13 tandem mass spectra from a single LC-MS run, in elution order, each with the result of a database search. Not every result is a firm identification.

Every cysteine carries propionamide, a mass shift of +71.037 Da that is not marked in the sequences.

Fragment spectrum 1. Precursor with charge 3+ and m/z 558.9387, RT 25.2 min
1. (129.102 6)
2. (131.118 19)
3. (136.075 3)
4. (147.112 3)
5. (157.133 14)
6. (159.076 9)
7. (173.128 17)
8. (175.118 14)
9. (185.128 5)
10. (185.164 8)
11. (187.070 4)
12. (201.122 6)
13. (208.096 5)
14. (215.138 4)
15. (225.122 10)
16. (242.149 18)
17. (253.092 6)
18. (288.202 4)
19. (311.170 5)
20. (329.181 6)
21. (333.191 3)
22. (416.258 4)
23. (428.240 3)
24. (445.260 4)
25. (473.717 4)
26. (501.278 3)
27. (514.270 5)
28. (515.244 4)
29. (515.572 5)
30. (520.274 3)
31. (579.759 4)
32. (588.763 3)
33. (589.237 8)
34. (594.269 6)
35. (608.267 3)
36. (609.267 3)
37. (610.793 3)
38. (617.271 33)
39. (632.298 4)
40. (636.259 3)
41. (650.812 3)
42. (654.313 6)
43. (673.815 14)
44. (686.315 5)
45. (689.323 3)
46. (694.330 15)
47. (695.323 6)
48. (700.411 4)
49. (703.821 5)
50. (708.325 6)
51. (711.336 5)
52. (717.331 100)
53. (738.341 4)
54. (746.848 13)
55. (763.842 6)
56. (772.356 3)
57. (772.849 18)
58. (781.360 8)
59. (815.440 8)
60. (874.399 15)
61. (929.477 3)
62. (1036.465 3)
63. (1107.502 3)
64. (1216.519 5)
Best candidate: LQSIGTENT[+27.9949]EENRR
Certainty: 0.80
Runners-up: LQSIGT[+27.9949]ENTEENRR (0.05); something unlisted (0.15)
The peaks do not settle the modification site.
Fragment annotation, assuming the first:
| m/z | ion |
|---|---|
| 717.33 | y12++ |
| 617.27 | y10++ |
| 772.85 | y13-NH3++ |
| 242.15 | b2+ |
| 173.13 | internal SI-CO |
| 673.82 | y11++ |
| 175.12 | y1+ |
| 225.12 | b2-NH3+ |
| 159.08 | internal GT |
| 781.36 | y13++ |
| 329.18 | b3+ |
| 708.33 | y12-H2O++ |
| 201.12 | internal SI |
| 311.17 | b3-H2O+ |
| 1216.52 | y10-NH3+ |
| 686.32 | y5-NH3+ |
| 473.72 | y7++ |
| 579.76 | y9-H2O++ |
| 445.26 | y3+ |
| 588.76 | y9++ |
| 608.27 | y10-H2O++ |
| 772.36 | y13-H2O++ |

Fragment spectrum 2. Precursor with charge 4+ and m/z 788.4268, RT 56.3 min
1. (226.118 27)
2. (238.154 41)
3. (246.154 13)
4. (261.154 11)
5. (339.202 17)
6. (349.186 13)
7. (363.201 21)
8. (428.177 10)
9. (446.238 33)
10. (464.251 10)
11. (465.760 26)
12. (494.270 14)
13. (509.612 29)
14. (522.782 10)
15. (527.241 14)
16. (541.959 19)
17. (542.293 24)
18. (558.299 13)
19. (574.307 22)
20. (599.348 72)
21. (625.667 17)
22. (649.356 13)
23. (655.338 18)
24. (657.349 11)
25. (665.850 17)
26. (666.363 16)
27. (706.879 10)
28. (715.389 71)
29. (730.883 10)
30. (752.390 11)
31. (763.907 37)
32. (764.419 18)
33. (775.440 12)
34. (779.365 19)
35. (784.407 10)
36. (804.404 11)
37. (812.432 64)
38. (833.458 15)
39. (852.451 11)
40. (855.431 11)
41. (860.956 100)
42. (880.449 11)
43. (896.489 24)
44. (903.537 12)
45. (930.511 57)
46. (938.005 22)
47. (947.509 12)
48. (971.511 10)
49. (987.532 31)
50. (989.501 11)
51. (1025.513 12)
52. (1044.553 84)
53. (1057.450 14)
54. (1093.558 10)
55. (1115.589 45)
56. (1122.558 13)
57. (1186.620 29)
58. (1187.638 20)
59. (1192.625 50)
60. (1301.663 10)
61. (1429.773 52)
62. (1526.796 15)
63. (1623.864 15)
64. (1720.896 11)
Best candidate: not identified

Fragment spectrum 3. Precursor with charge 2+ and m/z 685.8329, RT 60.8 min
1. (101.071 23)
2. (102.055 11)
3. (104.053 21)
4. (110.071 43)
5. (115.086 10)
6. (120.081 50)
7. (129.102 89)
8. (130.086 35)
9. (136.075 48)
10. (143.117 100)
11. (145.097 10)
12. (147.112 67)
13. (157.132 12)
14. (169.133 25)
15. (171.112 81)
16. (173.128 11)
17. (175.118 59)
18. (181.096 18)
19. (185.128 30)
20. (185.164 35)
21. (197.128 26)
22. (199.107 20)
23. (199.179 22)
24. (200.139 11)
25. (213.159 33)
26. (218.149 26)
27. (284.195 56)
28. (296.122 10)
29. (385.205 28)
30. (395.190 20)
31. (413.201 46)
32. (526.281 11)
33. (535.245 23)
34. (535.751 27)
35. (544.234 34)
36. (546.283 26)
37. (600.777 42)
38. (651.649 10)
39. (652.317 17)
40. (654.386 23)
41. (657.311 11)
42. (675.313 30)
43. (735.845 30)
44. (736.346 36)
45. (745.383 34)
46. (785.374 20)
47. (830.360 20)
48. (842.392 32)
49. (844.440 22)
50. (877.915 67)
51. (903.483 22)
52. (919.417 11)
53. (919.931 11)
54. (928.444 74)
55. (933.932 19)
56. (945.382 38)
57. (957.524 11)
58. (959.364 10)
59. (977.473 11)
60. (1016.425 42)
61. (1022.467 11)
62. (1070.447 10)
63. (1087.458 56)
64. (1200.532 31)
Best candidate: GILAADESVGSMAK with a sodium ion in place of a proton (+21.982 Da); the site is not settled
Certainty: 0.90
Fragment annotation:
| m/z | ion |
|---|---|
| 143.12 | a2+ |
| 129.10 | y1-H2O+ |
| 171.11 | b2+ |
| 147.11 | y1+ |
| 284.20 | b3+ |
| 1087.46 | y11+ |
| 600.78 | y12++ |
| 1016.43 | y10+ |
| 945.38 | y9+ |
| 130.09 | y1-NH3+ |
| 544.23 | y11++ |
| 1200.53 | y12+ |
| 218.15 | y2+ |
| 104.05 | imm M |
| 830.36 | y8+ |
| 1022.47 | b11+ |
| 200.14 | y2-H2O+ |
| 657.31 | y13++ |
| 1070.45 | y11-NH3+ |

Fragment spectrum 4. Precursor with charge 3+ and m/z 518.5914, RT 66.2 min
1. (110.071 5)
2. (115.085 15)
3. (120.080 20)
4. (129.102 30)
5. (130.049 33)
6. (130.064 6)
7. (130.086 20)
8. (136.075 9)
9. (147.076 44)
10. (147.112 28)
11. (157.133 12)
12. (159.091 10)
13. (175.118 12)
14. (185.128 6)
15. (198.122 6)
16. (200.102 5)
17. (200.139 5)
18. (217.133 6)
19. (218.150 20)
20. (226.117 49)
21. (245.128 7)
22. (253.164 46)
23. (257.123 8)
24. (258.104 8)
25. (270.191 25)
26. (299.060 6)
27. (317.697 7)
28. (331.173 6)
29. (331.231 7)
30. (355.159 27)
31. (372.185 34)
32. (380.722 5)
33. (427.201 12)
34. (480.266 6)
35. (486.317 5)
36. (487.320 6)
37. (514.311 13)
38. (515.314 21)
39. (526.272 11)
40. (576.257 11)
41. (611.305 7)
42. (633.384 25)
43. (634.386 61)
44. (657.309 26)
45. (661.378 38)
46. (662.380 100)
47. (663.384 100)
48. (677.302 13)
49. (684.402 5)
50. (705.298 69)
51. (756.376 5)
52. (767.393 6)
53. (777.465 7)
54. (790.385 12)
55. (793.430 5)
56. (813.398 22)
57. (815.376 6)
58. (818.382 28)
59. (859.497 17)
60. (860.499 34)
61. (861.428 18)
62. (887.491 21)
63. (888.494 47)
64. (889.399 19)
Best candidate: LAQANGWGVMVS[+27.9949]HR
Certainty: 0.40
Runners-up: something unlisted (0.60)
Fragment annotation:
| m/z | ion |
|---|---|
| 657.31 | y5+ |
| 813.40 | y7+ |
| 157.13 | a2+ |
| 175.12 | y1+ |
| 427.20 | y3+ |
| 526.27 | y4+ |
| 159.09 | imm W |
| 185.13 | b2+ |
| 110.07 | imm H |
| 756.38 | y6+ |

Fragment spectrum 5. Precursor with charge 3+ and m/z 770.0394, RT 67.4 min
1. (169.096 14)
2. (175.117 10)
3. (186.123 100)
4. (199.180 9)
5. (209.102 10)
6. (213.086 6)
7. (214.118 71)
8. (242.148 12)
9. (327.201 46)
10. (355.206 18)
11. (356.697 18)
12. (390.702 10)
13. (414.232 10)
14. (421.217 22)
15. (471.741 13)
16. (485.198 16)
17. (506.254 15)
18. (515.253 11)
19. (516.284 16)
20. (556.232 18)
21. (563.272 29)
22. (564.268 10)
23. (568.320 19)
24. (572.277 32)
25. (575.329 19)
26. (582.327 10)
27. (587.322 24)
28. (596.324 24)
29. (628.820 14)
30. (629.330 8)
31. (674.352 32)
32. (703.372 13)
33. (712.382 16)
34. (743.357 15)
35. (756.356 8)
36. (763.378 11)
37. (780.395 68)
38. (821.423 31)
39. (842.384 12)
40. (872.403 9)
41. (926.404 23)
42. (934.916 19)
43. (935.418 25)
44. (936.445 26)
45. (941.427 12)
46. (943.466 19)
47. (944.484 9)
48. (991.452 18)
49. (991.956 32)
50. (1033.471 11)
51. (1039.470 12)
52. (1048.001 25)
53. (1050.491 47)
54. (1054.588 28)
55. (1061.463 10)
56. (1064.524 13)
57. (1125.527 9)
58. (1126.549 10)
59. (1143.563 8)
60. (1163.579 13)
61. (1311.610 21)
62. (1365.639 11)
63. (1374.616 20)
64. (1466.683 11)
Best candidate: NVIIWGNHSS[+27.9949]TQYPDVNHAK
Certainty: 0.15
Runners-up: NVIIWGNHS[+27.9949]STQYPDVNHAK (0.15); NVIIWGNHSST[+27.9949]QYPDVNHAK (0.05); something unlisted (0.65)
The peaks do not settle the modification site.
Fragment annotation, assuming the first:
| m/z | ion |
|---|---|
| 186.12 | a2+ |
| 214.12 | b2+ |
| 780.40 | y7+ |
| 327.20 | b3+ |
| 991.96 | y17++ isotope |
| 935.42 | y16++ isotope |
| 1048.00 | y18++ |
| 926.40 | y16-NH3++ |
| 1374.62 | y12+ |
| 934.92 | y16++ |
| 568.32 | y5+ |
| 943.47 | y8+ |
| 355.21 | y3+ |
| 991.45 | y17++ |
| 1039.47 | y18-NH3++ |
| 1365.64 | b12+ |
| 763.38 | y7-NH3+ |
| 390.70 | y7++ |
| 756.36 | y13++ |

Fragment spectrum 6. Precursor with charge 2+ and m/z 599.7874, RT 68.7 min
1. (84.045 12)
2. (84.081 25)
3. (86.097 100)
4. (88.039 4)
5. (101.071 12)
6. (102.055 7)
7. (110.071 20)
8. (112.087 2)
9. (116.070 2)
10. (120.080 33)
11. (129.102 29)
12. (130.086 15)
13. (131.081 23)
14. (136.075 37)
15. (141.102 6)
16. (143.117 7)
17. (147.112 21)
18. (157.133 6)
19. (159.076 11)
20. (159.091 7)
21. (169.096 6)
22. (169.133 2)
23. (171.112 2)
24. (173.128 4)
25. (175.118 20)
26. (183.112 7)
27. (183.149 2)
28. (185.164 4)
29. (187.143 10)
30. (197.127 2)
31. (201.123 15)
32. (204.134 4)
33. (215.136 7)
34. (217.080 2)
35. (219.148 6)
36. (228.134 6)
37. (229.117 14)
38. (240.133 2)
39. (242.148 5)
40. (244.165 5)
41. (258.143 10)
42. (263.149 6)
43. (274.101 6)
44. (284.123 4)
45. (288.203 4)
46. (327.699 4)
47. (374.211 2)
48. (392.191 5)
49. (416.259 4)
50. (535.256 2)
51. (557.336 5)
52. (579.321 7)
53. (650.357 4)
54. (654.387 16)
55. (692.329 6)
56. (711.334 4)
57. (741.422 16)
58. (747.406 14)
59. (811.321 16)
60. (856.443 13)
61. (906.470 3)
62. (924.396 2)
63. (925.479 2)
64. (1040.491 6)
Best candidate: SADTLWDIQK with a sodium ion in place of a proton (+21.982 Da) (unlocalised)
Certainty: 0.90
Fragment annotation:
| m/z | ion |
|---|---|
| 86.10 | imm L/I |
| 129.10 | y1-H2O+ |
| 84.08 | imm K-NH3 |
| 131.08 | a2+ |
| 147.11 | y1+ |
| 811.32 | b7+ |
| 130.09 | y1-NH3+ |
| 101.07 | imm Q |
| 84.05 | imm Q-NH3 |
| 159.08 | b2+ |
| 258.14 | y2-NH3+ |
| 159.09 | imm W |
| 1040.49 | y8+ |
| 274.10 | b3+ |
| 711.33 | y5+ |
| 88.04 | imm D |
| 925.48 | y7+ |
| 924.40 | b8+ |

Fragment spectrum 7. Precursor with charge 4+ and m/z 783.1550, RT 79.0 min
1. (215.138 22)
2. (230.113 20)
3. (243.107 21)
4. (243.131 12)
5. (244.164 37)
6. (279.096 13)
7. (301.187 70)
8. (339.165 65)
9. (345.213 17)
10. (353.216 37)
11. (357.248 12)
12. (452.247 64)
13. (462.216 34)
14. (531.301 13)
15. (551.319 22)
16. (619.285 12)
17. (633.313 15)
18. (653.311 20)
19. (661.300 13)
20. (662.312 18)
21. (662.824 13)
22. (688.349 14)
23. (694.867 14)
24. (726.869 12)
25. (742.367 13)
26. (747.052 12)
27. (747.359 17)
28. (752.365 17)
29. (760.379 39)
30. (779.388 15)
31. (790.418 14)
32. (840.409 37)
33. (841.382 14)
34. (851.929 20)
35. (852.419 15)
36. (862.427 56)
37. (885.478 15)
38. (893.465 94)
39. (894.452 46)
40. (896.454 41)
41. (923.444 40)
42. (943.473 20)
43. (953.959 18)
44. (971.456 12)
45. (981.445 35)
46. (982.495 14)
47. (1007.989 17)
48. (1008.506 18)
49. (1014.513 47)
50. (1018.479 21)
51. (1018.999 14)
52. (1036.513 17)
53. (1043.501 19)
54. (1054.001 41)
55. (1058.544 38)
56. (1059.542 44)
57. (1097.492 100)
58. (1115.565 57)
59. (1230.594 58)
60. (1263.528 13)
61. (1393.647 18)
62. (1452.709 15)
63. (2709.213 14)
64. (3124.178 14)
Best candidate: ALSDHHVYLEGTLLKPN[+0.9840]M[+15.9949]VTPGHACPIK
Certainty: 0.50
Runners-up: ALSDHHVYLEGTLLKPNM[+15.9949]VTPGHACPIK picked at isotope +1 (0.40)
A deamidated peptide is hard to tell from a heavier isotope of the unmodified one.
Fragment annotation, assuming the first:
| m/z | ion |
|---|---|
| 893.47 | y8+ |
| 1059.54 | b19-H2O++ |
| 923.44 | b8+ |
| 760.38 | b7+ |
| 244.16 | a3+ |
| 462.22 | b8++ |
| 653.31 | b12-H2O++ |
| 662.31 | b12++ |
| 1036.51 | b9+ |
| 779.39 | y7-NH3+ |
| 1452.71 | y13+ |
| 1019.00 | b18++ |
| 982.50 | y26+++ |
| 531.30 | y4+ |
| 742.37 | b7-H2O+ |
| 661.30 | b6+ |
| 357.25 | y3+ |

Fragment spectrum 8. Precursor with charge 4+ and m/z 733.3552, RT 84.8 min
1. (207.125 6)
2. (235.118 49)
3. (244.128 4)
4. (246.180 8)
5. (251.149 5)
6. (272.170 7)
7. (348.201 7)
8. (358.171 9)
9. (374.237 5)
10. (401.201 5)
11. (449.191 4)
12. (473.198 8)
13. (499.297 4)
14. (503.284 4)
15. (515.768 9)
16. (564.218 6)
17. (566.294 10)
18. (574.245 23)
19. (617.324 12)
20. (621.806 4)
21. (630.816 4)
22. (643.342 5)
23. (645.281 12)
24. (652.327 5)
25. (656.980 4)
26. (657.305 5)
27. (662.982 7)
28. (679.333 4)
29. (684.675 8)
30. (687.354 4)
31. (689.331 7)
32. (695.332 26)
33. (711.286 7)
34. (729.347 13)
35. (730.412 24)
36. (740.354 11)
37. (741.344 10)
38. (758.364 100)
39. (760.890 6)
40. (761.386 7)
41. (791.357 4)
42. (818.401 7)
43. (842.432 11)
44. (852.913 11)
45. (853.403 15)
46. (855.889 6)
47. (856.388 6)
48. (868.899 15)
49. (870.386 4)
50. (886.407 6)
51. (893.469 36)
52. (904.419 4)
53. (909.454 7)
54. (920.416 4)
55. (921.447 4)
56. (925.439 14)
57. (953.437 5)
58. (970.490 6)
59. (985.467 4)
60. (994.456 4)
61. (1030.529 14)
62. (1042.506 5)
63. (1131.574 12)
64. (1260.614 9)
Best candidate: LATDKNDP[+15.9949]HLCDFIETHYLNEQVK
Certainty: 0.70
Runners-up: something unlisted (0.30)
Fragment annotation:
| m/z | ion |
|---|---|
| 758.36 | b7+ |
| 893.47 | y7+ |
| 730.41 | y6+ |
| 853.40 | b8-H2O+ |
| 1030.53 | y8+ |
| 617.32 | y5+ |
| 1131.57 | y9+ |
| 740.35 | b7-H2O+ |
| 566.29 | y9++ |
| 741.34 | b7-NH3+ |
| 515.77 | y8++ |
| 1260.61 | y10+ |
| 358.17 | internal DKN |
| 246.18 | y2+ |
| 473.20 | internal DKND |
| 818.40 | y13++ |
| 761.39 | y12++ isotope |
| 760.89 | y12++ |
| 401.20 | b4+ |
| 251.15 | internal HL |
| 374.24 | y3+ |
| 643.34 | b6+ |
| 687.35 | y11++ |
| 503.28 | y4+ |
| 630.82 | y10++ |
| 244.13 | internal DK |
| 621.81 | y10-H2O++ |

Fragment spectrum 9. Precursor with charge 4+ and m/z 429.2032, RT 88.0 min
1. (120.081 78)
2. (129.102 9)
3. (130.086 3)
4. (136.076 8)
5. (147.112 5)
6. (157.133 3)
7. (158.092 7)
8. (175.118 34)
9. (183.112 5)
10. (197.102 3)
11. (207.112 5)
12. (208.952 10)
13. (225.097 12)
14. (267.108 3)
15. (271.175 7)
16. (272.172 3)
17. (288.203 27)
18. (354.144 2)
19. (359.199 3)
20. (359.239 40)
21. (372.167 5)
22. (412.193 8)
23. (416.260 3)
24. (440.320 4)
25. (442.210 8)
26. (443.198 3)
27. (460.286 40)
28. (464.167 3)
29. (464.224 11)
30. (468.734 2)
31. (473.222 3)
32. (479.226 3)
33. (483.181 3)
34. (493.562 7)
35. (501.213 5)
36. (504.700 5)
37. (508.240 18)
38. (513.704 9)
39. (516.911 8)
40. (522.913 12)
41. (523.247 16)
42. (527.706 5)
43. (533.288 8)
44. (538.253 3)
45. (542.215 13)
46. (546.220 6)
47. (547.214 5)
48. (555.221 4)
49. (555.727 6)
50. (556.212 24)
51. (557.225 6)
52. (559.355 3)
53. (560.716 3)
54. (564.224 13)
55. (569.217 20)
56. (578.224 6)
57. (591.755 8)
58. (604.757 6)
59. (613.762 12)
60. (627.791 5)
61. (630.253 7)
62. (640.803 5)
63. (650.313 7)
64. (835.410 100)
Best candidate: FSHEEIAMATVTALR with a calcium ion in place of two protons (+37.947 Da); the site is not settled
Certainty: 0.90
Fragment annotation:
| m/z | ion |
|---|---|
| 120.08 | imm F |
| 359.24 | y3+ |
| 460.29 | y4+ |
| 175.12 | y1+ |
| 288.20 | y2+ |
| 569.22 | b10-H2O++ |
| 523.25 | y14+++ isotope |
| 225.10 | internal SH |
| 522.91 | y14+++ |
| 158.09 | y1-NH3+ |
| 271.18 | y2-NH3+ |
| 578.22 | b10++ |
| 527.71 | b9++ |
| 372.17 | b3+ |
| 207.11 | a2+ |
| 501.21 | b4+ |
| 267.11 | internal HE |
| 197.10 | internal SH-CO |
| 483.18 | b8-H2O++ |
| 559.36 | y5+ |

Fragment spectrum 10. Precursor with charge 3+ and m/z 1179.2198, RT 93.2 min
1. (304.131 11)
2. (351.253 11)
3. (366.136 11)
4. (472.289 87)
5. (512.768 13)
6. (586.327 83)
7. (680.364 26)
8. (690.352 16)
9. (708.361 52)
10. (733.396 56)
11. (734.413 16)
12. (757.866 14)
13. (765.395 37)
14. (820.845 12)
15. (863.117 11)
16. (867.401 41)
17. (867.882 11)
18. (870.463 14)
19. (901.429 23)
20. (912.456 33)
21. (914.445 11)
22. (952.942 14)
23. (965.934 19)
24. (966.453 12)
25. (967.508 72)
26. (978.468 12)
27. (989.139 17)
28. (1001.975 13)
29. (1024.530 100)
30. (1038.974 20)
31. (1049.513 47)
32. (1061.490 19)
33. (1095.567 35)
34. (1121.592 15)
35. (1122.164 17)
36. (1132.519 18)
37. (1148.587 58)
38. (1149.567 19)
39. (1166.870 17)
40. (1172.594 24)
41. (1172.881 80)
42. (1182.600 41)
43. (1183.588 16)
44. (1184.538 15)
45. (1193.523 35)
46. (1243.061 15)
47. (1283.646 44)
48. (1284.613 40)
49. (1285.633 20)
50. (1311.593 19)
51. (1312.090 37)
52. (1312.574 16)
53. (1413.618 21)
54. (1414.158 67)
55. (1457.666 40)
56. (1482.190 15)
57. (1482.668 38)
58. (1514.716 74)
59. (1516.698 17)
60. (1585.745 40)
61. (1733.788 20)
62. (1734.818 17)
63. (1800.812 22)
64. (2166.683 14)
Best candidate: GLTEGLHGFHVHEFGDNTAGCTSAGPHFNPLSR picked at isotope +2
Certainty: 0.99
Fragment annotation:
| m/z | ion |
|---|---|
| 1024.53 | y9+ |
| 472.29 | y4+ |
| 586.33 | y5+ |
| 1172.88 | p-NH3+++ |
| 1514.72 | y14+ |
| 967.51 | y8+ |
| 1148.59 | b11+ |
| 733.40 | y6+ |
| 708.36 | b7+ |
| 1049.51 | b10+ |
| 1283.65 | y12+ |
| 867.40 | b16++ |
| 1182.60 | y11+ |
| 1457.67 | y13+ |
| 1585.75 | y15+ |
| 765.40 | b8+ |
| 1312.09 | y24++ isotope |
| 1095.57 | y10+ |
| 1193.52 | y22++ |
| 912.46 | b9+ |
| 1800.81 | y17+ |
| 1413.62 | y26++ |
| 1285.63 | b12+ |
| 1733.79 | b16+ |
| 1038.97 | b20++ |
| 1311.59 | y24++ |
| 965.93 | b18-H2O++ |
| 690.35 | b7-H2O+ |
| 1482.19 | y27++ |
| 1184.54 | y22-H2O++ |
| 1243.06 | y23++ |
| 870.46 | y7+ |
| 757.87 | y14++ |
| 512.77 | y9++ |
| 966.45 | b18-NH3++ |

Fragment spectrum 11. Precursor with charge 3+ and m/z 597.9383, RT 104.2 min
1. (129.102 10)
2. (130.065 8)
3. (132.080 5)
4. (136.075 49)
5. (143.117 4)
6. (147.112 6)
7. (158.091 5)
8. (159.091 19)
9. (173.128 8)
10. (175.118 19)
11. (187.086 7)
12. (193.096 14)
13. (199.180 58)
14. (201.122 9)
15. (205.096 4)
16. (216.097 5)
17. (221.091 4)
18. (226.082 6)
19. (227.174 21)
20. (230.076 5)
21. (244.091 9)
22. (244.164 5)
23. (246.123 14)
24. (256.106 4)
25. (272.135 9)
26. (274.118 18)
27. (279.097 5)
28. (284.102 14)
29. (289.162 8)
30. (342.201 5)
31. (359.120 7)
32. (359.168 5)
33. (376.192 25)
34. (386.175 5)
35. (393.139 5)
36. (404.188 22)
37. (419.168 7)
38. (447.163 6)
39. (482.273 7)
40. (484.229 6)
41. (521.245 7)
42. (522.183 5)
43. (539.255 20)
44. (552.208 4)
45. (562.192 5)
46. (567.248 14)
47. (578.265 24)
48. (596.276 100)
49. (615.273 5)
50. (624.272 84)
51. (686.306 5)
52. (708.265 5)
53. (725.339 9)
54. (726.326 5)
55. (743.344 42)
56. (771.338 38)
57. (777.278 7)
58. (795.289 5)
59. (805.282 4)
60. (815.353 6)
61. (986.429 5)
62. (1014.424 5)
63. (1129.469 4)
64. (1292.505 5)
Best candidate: LIS[+27.9949]WYDNEFGYSNR
Certainty: 0.65
Runners-up: something unlisted (0.35)
Fragment annotation:
| m/z | ion |
|---|---|
| 596.28 | y5+ |
| 199.18 | a2+ |
| 136.08 | imm Y |
| 743.34 | y6+ |
| 376.19 | y3+ |
| 578.27 | y5-H2O+ |
| 227.17 | b2+ |
| 539.26 | y4+ |
| 159.09 | imm W |
| 175.12 | y1+ |
| 193.10 | internal GY-CO |
| 244.09 | internal NE |
| 272.14 | y2-NH3+ |
| 725.34 | y6-H2O+ |
| 289.16 | y2+ |
| 359.12 | internal DNE |
| 521.25 | y4-H2O+ |
| 226.08 | internal NE-H2O |
| 342.20 | b3+ |
| 158.09 | y1-NH3+ |
| 230.08 | internal DN |
| 986.43 | y8+ |
| 359.17 | y3-NH3+ |
| 279.10 | internal YD |
| 216.10 | internal NE-CO |
| 522.18 | internal YDNE |
| 393.14 | internal YDN |
| 205.10 | internal FG |
| 221.09 | internal GY |

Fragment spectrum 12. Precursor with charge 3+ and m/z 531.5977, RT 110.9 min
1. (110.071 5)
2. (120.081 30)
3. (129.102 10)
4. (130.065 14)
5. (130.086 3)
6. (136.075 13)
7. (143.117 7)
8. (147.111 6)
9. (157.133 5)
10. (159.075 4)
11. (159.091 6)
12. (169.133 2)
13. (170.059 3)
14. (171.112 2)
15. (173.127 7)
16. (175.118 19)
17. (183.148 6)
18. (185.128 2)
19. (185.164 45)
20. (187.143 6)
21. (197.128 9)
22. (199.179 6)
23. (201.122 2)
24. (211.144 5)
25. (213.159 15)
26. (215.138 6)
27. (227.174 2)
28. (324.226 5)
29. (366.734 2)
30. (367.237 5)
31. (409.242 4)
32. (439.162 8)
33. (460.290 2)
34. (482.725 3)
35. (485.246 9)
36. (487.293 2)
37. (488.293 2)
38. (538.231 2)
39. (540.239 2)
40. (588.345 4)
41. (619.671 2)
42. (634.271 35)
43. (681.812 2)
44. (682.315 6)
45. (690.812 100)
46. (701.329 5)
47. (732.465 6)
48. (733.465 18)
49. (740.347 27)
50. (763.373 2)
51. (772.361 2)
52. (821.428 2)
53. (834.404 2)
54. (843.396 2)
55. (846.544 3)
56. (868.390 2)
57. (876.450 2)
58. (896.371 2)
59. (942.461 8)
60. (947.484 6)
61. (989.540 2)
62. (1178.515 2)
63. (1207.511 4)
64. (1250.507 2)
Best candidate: IVIGMDVAASEFYR + a sodium ion in place of a proton (+21.982 Da) (site open)
Certainty: 0.90
Fragment annotation:
| m/z | ion |
|---|---|
| 690.81 | y12++ |
| 185.16 | a2+ |
| 634.27 | y11++ |
| 120.08 | imm F |
| 740.35 | y13++ |
| 175.12 | y1+ |
| 213.16 | b2+ |
| 136.08 | imm Y |
| 485.25 | y3+ |
| 439.16 | internal IGMD[+21.9819] |
| 942.46 | y8+ |
| 143.12 | internal IG-CO |
| 701.33 | y5+ |
| 159.08 | internal AS |
| 540.24 | y9++ |
| 171.11 | internal IG |
| 772.36 | y6+ |
| 1250.51 | y11-NH3+ |
| 681.81 | y12-H2O++ |
| 843.40 | y7+ |

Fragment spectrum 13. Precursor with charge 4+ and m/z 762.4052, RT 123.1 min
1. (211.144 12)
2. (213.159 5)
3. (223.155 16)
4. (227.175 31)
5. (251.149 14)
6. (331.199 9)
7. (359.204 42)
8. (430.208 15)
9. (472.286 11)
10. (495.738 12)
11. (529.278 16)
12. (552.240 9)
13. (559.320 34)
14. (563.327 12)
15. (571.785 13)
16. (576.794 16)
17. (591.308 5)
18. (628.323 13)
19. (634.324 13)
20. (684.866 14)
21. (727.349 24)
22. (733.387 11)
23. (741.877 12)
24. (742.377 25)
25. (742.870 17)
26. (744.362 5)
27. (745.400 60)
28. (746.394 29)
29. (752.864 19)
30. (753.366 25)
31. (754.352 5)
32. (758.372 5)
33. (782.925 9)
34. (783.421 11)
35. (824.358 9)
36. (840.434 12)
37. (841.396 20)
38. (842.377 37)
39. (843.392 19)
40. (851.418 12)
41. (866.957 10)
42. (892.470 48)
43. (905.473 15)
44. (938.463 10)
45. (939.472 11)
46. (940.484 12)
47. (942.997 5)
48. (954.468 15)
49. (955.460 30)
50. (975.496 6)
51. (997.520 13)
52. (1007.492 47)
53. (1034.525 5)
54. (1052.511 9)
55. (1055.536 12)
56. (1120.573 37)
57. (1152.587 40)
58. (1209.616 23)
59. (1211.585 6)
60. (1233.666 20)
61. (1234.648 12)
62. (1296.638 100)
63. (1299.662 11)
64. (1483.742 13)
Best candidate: HIAQLAGNSDLILPVPAFNVINGGSHAGNK, carrying a sodium ion in place of a proton (+21.982 Da) at an undetermined site
Certainty: 0.40
Runners-up: something unlisted (0.60)
Fragment annotation:
| m/z | ion |
|---|---|
| 1296.64 | y13-H2O+ |
| 892.47 | b9+ |
| 727.35 | y8+ |
| 841.40 | y9+ |
| 529.28 | internal PAFNV |
| 223.16 | a2+ |
| 430.21 | internal PAFN |
| 954.47 | y10+ |
| 684.87 | b13++ |
| 251.15 | b2+ |
| 628.32 | b12++ |
| 997.52 | b19++ |
| 571.79 | b11++ |
| 741.88 | y15++ |
| 563.33 | b5+ |
| 783.42 | b15++ isotope |
| 733.39 | b14++ |
| 866.96 | b17++ |
| 824.36 | y9-NH3+ |
| 782.93 | b15++ |

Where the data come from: Species sampled: Homo sapiens. The sample: material: brain tissue, Brodmann area 39; extract: sarkosyl-insoluble fraction; clinical group: corticobasal degeneration. The protein sample was treated with trypsin for digestion. The fragmentation method was HCD, and the measurements were made on Q Exactive HF.